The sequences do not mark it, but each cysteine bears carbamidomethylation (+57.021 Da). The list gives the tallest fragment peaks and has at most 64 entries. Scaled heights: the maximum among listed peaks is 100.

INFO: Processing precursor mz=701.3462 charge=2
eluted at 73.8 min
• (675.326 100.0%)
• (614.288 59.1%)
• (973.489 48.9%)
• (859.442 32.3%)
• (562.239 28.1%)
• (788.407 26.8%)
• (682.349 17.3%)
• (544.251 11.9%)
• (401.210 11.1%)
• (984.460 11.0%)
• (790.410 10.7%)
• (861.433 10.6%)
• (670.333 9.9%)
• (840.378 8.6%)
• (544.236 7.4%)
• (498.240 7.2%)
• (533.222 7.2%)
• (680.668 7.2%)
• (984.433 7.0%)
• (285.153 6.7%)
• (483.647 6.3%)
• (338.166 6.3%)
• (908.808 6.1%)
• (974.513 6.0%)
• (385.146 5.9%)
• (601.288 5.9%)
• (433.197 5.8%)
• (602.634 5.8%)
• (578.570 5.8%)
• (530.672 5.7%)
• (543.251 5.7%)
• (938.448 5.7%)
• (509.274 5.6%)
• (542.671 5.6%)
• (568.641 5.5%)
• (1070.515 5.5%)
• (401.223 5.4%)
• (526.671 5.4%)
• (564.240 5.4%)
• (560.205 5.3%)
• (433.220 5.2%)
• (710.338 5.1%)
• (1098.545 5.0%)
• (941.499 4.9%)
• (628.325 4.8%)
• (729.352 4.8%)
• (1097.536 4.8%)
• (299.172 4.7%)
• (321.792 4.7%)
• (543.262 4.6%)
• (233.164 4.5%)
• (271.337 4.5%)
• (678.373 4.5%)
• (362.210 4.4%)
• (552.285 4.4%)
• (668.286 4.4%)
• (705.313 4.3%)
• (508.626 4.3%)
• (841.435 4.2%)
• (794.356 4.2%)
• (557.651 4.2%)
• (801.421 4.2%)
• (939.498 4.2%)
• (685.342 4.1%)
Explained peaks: y3 (433.197), b5 (543.262), y4-H2O (544.236), y4 (562.239), b6 (614.288), y5 (675.326), b7-NH3 (710.338), y6 (788.407), y7-H2O (841.435), y7 (859.442), y8 (973.489), b10 (1098.545)
Rank 1: (pyro)-QGFINAIIEEER
Estimated confidence: near certain
Competing matches: n/a
PTMs: cyclisation to pyroglutamate on the N-terminus; Elemental formula: C62H96N16O21; Backbone bonds with an ion: 7 of 11; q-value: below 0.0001; Observed mass: 1400.678 Da

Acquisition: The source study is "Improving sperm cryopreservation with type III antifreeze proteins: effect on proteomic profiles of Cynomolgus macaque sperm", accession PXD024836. Sample details: organism: Macaca fascicularis; material: sperm. Digestion of the proteins employed trypsin. Measured on timsTOF Pro.